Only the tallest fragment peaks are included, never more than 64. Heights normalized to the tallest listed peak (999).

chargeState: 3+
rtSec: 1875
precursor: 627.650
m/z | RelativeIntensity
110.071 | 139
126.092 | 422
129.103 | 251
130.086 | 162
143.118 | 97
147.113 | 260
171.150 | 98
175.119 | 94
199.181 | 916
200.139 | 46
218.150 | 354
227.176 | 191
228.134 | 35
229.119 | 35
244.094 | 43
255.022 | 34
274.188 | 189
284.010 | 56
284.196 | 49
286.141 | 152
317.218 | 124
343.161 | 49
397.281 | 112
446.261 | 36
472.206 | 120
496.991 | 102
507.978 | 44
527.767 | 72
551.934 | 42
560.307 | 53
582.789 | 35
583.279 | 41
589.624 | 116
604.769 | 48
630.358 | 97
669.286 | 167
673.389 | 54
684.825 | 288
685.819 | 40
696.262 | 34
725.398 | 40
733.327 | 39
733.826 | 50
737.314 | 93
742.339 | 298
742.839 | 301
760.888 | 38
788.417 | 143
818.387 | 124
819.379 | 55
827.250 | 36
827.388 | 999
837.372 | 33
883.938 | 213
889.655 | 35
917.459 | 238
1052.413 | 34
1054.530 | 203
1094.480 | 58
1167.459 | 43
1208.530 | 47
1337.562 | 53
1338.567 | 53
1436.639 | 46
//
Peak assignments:
| m/z | ion |
|---|---|
| 147.113 | y1 +K |
| 218.150 | y2 +A |
| 317.218 | y3 +V |
| 446.261 | y4 +E |
| 560.307 | y5 +N |
| 673.389 | y6 +L |
| 788.417 | y7 +D |
| 917.459 | y8 +E |
| 527.767 | y9(2+) +H |
| 684.825 | y12(2+) +GEQ |
| 742.339 | y13(2+) +D |
| 130.086 | y1-NH3 |
| 200.139 | y2-H2O |
| 582.789 | y10-H2O(2+) |
| 583.279 | y10-NH3(2+) |
| 733.327 | y13-H2O(2+) |
| 733.826 | y13-NH3(2+) |
| 129.103 | a1 |
| 343.161 | int(DLN) |
| 472.206 | int(EDLN) |
| 110.071 | H immonium |
| 742.839 | y13(2+) iso1 |
Shortlist: {"(carb)-IIKDGEQHEDLNEVAK": "95%"}
Modified residues: carbamylation on the N-terminus; Theoretical neutral mass: 1879.9276 Da; Backbone bonds with an ion: 11 of 15; Taxon: Homo sapiens; Order taken from the database: I1-K3, G5-Q7

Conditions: The analysed material came from Homo sapiens. The peptides come from proteins digested with trypsin. For these spectra the fragmentation method was HCD.